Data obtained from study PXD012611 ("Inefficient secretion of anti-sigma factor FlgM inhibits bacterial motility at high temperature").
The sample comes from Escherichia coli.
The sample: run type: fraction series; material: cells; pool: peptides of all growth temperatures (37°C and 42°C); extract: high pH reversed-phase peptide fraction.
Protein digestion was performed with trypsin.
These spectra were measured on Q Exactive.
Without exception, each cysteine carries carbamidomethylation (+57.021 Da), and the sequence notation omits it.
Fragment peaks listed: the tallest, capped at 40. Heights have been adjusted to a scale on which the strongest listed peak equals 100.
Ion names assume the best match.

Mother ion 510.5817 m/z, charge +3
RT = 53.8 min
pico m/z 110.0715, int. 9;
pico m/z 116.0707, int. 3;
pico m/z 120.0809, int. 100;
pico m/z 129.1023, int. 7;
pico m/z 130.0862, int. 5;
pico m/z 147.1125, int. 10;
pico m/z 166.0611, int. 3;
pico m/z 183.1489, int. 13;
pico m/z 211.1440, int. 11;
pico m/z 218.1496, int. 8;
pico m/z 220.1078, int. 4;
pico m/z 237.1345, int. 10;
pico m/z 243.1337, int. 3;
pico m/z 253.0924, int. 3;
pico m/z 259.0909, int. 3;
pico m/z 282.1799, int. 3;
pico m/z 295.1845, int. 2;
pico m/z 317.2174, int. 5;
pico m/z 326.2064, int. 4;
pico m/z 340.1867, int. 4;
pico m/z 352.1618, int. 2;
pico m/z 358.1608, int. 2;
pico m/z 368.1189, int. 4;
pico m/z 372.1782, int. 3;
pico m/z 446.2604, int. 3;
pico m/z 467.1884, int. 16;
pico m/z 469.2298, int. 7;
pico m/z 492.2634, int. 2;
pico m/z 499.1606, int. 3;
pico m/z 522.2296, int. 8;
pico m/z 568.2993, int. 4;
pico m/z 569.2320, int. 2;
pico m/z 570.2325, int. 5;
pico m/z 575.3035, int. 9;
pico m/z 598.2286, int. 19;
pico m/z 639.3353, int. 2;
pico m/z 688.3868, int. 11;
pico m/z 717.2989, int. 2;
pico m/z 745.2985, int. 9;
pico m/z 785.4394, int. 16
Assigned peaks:
y1	147.1125
y2	218.1496
y3	317.2174
y4	446.2604
y5	575.3035
y6	688.3868
y7	785.4394
b2	237.1345
b3	352.1618
b4	467.1884
b5	598.2286
b6	745.2985
y1-H2O	129.1023
y1-NH3	130.0862
a5	570.2325
a6	717.2989
internal PL-CO	183.1489
internal PL	211.1440
internal LE	243.1337
internal HD	253.0924
internal EE	259.0909
internal PLE	340.1867
internal EEV	358.1608
internal HDD	368.1189
internal LEE	372.1782
internal PLEE	469.2298
internal HDDM	499.1606
internal PLEEV	568.2993
internal PLEEVA	639.3353
H immonium	110.0715
F immonium	120.0809
Best hit: VHDDMFPLEEVAK
Est. probability: 99%
Modified residues: none | Chemical formula: C68H104N16O22S | Precursor mass error: +0.1 ppm | Bonds covered: 11 of 12 | Species: Escherichia coli | Observed mass: 1528.723 Da | Residues the ladder does not order: V1-H2